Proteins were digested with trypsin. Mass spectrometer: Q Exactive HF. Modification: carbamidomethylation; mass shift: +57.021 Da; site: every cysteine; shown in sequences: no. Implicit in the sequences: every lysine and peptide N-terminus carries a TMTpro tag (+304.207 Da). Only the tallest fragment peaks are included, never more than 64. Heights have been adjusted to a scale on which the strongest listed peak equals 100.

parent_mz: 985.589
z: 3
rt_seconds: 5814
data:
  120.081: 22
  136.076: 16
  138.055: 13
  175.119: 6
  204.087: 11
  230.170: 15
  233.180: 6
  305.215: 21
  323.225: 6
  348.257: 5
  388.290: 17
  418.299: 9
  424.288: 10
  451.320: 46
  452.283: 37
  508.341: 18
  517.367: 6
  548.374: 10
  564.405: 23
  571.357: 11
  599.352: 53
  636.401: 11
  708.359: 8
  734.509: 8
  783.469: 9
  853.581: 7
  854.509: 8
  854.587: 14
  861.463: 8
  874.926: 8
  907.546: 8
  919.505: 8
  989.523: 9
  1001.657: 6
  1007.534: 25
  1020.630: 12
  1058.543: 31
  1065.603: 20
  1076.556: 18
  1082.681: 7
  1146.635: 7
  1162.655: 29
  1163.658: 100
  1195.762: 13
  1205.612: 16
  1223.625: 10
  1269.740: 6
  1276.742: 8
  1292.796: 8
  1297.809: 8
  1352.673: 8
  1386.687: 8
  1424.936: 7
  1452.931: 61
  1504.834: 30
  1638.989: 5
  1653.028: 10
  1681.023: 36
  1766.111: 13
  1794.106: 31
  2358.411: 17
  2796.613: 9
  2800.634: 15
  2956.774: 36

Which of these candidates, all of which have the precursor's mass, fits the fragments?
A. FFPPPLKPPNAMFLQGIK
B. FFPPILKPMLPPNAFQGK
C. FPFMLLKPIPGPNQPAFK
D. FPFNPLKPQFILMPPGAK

B. The counts of b and y ions that match are 4 for A, 9 for B, 3 for C and 2 for D.

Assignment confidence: 0.99
Fragment assignments: 451.320 is y1, 508.341 is y2, 636.401 is y3, 783.469 is y4, 854.509 is y5, 1065.603 is y7, 1162.655 is y8, 452.283 is b1, 599.352 is b2, 424.288 is a1, 571.357 is a2, 853.581 is int PPILK, 120.081 is imm(F), 305.215 is cleaved tag